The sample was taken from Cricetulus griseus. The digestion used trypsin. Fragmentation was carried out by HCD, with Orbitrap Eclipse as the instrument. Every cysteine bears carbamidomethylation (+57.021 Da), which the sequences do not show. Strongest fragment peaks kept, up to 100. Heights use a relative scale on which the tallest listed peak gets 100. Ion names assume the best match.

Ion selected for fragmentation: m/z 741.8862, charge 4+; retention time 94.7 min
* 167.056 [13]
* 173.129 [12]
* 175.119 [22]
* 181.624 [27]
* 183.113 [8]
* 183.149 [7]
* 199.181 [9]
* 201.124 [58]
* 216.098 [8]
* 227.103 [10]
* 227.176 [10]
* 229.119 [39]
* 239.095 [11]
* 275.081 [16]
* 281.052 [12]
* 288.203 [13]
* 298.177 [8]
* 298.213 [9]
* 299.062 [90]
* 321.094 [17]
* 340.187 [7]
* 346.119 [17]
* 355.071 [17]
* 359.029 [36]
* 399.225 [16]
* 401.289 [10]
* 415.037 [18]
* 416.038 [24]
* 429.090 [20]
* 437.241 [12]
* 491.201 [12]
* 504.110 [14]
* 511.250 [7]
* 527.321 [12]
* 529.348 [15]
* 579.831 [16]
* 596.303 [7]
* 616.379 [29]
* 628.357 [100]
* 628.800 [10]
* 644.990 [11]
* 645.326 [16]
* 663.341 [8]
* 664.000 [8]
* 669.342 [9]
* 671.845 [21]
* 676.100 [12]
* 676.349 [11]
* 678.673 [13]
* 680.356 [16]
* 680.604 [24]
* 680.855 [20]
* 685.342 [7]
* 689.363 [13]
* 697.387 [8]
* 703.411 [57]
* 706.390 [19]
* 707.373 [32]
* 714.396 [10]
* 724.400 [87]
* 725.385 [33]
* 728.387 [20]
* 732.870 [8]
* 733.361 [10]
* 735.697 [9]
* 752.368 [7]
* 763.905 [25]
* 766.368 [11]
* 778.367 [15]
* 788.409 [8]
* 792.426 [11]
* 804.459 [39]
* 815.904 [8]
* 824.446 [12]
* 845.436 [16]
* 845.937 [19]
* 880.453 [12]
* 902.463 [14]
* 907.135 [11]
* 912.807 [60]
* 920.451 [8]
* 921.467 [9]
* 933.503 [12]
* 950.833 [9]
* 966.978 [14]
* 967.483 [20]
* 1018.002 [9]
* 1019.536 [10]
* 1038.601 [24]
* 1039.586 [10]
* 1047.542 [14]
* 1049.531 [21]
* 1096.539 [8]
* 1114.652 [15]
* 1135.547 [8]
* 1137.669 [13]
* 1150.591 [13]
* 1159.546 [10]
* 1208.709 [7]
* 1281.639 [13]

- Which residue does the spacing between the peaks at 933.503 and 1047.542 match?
  Between the peaks lies a gap of 114.039, matching asparagine (N), for which the residue mass is 114.043.

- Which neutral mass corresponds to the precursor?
  Neutral mass = 4 × (m/z − 1.00728) = 2963.516 Da.

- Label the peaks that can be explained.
  175.12: y1, 201.12: a2, 229.12: b2, 288.20: y2, 298.18: a3, 340.19: int(PEL), 401.29: y3, 437.24: int(PPEL), 529.35: y4, 616.38: y5, 703.41: y6, 804.46: y7, 880.45: y22³⁺, 912.81: y23³⁺, 933.50: y8, 1047.54: y9, 1150.59: y19²⁺, 1281.64: y11

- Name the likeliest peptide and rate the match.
  VEPPELPEDLKHWIAYNETSSQLLR, very strong

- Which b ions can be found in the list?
  b2.

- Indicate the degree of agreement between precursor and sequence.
  The error is +4.3 ppm relative to the theoretical m/z of 741.8830.

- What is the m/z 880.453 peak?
  At m/z 880.453 the ion is y22³⁺, which denotes the last 22 residues (PELPEDLKHWIAYNETSSQLLR), charge 3+.

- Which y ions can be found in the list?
  y1, y2, y3, y4, y5, y6, y7, y8, y9, y11, y19, y22 and y23.